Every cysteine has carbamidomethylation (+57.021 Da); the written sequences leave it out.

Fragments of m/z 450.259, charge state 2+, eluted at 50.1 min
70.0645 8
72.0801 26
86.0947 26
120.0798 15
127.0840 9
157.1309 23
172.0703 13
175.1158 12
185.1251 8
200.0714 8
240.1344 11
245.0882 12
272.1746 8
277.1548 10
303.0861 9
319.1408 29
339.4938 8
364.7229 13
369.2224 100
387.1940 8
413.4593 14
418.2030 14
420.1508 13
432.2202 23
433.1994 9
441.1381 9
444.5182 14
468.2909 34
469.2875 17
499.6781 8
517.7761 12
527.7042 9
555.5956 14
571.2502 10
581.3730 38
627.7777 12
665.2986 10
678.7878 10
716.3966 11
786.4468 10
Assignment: GNFLVPPR
Estimated probability: 99%
Chemical formula: C42H66N12O10 | Intensity explained: 54% | Bonds covered: 6 of 7 | Protein match: Tat pathway signal protein (HFX_1249, I3R402) | Protein positions: 408-415 | Measured neutral mass: 898.503 Da
Marked peaks:
70.0645 → P immonium
72.0801 → V immonium
86.0947 → L/I immonium
120.0798 → F immonium
172.0703 → b2
175.1158 → y1
272.1746 → y2
319.1408 → b3
364.7229 → y6++
369.2224 → y3
432.2202 → b4
468.2909 → y4
581.3730 → y5

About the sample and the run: Organism: Haloferax mediterranei ATCC 33500. Conditions of this sample: strain: R-4 (ATCC 33500); material: membrane fraction (detergent micelles); genotype: wild type; treatment: anaerobic with 50 mM nitrate (denitrifying); time: 6 days anaerobic incubation; medium: 20% salt water with 0.5% yeast extract; extract: Triton X-100 solubilised membrane proteins; method: reversed-phase peptide LC, positive ESI QTOF, Auto MS/MS. The protease used was trypsin. Method used for fragmentation: CID.